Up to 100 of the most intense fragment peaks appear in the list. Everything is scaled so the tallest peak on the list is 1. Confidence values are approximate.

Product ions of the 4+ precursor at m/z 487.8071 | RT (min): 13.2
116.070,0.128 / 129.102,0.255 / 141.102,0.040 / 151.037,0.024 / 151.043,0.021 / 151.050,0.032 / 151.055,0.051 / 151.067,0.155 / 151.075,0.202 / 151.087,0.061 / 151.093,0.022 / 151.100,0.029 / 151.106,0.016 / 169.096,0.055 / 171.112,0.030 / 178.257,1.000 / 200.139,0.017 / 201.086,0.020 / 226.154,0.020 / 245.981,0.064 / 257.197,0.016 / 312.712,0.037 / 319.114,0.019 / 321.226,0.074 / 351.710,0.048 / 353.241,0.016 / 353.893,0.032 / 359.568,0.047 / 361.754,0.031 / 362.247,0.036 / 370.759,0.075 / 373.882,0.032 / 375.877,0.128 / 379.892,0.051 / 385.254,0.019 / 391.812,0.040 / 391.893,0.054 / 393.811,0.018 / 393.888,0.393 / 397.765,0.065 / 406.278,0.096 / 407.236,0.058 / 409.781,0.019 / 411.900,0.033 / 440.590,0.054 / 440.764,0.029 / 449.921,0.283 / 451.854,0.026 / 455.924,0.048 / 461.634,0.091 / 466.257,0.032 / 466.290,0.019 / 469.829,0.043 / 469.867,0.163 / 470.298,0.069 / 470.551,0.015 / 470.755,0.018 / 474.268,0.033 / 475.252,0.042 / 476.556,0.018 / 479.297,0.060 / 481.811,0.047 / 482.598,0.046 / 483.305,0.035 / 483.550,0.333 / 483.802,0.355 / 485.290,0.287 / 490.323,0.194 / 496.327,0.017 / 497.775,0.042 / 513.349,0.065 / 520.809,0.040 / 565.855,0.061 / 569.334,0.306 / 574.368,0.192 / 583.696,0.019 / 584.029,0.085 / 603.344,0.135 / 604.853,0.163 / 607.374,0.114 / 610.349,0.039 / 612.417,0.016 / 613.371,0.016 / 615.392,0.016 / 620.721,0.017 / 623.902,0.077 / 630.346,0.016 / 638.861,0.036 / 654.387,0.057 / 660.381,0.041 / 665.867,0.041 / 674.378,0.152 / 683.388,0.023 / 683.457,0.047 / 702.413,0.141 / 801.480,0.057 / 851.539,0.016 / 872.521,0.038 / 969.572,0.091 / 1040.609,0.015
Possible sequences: {"KAKGKKVAPAPAVVKKQEA": "confident"}
PTMs: none
Molecular formula: C88H158N26O23
Precursor mass error: -0.0 ppm
Bonds covered: 14 of 18
Organism: Homo sapiens
Neutral mass: 1947.199 Da
Residues whose order the peaks leave open: K3-G4, K16-A19
Identified fragments:
- b2+, 200.139
- y2-H2O+, 201.086
- b6-NH3++, 312.712
- b6++, 321.226
- y6++, 351.710
- b11+++, 359.568
- b7-H2O++, 361.754
- b7-NH3++, 362.247
- b7++, 370.759
- y11+++, 379.892
- b4+, 385.254
- b8-NH3++, 397.765
- b8++, 406.278
- y4+, 475.252
- b10-NH3++, 481.811
- precursor-H2O++++, 483.305
- precursor-NH3++++, 483.550
- precursor-NH3++++ isotope, 483.802
- y9++, 485.290
- b10++, 490.323
- b5-NH3+, 496.327
- b5+, 513.349
- y10++, 520.809
- b12-NH3++, 565.855
- y11++, 569.334
- b12++, 574.368
- y17+++, 583.696
- y5+, 603.344
- y12++, 604.853
- y18+++, 607.374
- b13-NH3++, 615.392
- b13++, 623.902
- y13++, 654.387
- y6+, 702.413
- y7+, 801.480
- y8+, 872.521
- y9+, 969.572
- y10+, 1040.609

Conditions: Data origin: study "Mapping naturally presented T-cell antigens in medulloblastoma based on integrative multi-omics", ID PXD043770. Sample source (organism): Homo sapiens. Recorded for this sample: material: brain tumor tissue; clinical group: medulloblastoma; extract: HLA class II immunoprecipitation (Tü39 and L243). Peptides analyzed as is, no protease digest. These are HCD spectra acquired on Orbitrap Fusion Lumos.